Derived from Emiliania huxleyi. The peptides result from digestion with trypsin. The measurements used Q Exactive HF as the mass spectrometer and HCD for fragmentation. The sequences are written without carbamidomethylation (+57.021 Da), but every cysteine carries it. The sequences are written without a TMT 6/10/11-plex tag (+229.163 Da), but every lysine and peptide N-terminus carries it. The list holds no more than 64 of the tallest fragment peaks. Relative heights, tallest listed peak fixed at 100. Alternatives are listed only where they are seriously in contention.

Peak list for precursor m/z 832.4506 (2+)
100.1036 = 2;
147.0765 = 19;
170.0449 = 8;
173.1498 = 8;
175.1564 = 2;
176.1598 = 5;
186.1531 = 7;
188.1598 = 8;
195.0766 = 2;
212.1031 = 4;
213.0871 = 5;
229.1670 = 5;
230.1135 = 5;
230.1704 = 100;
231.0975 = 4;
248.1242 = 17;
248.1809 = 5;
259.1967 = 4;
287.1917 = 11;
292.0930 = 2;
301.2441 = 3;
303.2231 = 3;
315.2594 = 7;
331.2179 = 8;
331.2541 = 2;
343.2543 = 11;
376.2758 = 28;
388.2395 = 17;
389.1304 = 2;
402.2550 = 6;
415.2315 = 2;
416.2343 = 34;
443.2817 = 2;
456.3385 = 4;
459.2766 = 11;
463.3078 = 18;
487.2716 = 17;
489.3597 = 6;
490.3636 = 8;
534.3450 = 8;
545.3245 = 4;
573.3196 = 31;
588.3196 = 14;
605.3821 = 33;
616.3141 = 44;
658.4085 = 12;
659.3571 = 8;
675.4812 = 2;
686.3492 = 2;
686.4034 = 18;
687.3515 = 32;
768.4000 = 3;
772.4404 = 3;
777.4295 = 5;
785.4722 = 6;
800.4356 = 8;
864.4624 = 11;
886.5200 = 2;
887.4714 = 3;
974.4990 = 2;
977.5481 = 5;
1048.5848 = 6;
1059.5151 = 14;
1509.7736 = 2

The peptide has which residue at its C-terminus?
Residue: lysine (K).

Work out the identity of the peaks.
AAS-H2O internal 212.1031, AAS internal 230.1135, tag ion 230.1704, a1 259.1967, b1 287.1917, y1 376.2758, a2 388.2395, b2 416.2343, a3 459.2766, y2 463.3078, b3 487.2716, y3 534.3450, a4 588.3196, y4 605.3821, b4 616.3141, a5 659.3571, b5 687.3515, a6 772.4404, y6 777.4295, b6 800.4356, y7 864.4624, b7 887.4714, y8 977.5481, y9 1048.5848, b9 1059.5151

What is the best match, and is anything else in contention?
GEAEAISGDAASK, very high

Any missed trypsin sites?
The peptide contains none.

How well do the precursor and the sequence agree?
With a calculated m/z of 832.4488, the error comes to +2.2 ppm.

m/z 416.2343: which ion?
The ion at m/z 416.2343 is b2, corresponding to the first 2 residues (GE), charge 1+.

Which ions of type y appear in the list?
y1, y2, y3, y4, y6, y7, y8 and y9.